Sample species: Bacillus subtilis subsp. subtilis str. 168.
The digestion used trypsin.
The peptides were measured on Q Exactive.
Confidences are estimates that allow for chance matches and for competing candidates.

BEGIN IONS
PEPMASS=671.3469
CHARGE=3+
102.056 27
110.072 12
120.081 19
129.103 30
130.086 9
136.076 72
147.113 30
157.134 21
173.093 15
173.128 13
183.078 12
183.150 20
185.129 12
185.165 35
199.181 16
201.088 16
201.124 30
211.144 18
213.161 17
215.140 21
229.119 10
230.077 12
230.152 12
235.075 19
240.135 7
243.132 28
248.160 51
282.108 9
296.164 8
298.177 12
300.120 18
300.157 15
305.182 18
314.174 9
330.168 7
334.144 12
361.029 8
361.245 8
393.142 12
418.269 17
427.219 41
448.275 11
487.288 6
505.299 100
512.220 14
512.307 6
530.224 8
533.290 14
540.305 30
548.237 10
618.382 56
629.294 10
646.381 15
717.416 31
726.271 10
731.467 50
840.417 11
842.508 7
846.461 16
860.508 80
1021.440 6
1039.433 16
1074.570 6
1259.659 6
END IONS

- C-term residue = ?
  It is lysine (K).

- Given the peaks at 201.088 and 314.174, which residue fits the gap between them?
  The match is leucine or isoleucine (L/I): gap 113.086, residue mass 113.084.

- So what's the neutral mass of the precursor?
  2011.019 Da = 3 × (m/z − 1.00728).

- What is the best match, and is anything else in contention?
  EAISM[+15.9949]VYNDIELLGSITK - 0.99

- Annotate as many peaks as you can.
  * 102.056 = a1
* 129.103 = y1-H2O
* 130.086 = y1-NH3
* 136.076 = imm(Y)
* 147.113 = y1
* 157.134 = AI-CO internal
* 173.093 = a2
* 173.128 = IS-CO internal
* 183.078 = b2-H2O
* 185.129 = AI internal
* 201.088 = b2
* 201.124 = IS internal
* 215.140 = IT internal
* 229.119 = DI internal
* 230.077 = ND internal
* 230.152 = y2-H2O
* 235.075 = SM[+15.9949] internal
* 243.132 = IE internal
* 248.160 = y2
* 296.164 = b3-H2O
* 314.174 = b3
* 334.144 = SM[+15.9949]V internal
* 361.245 = y3
* 393.142 = YND internal
* 448.275 = y4
* 487.288 = y5-H2O
* 505.299 = y5
* 530.224 = b5-H2O
* 548.237 = b5
* 618.382 = y6
* 629.294 = b6-H2O
* 731.467 = y7
* 842.508 = y8-H2O
* 860.508 = y8
* 1021.440 = b9-H2O
* 1039.433 = b9

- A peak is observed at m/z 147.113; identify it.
  The annotation at m/z 147.113 is y1, which stands for the last residue (K), charge 1+.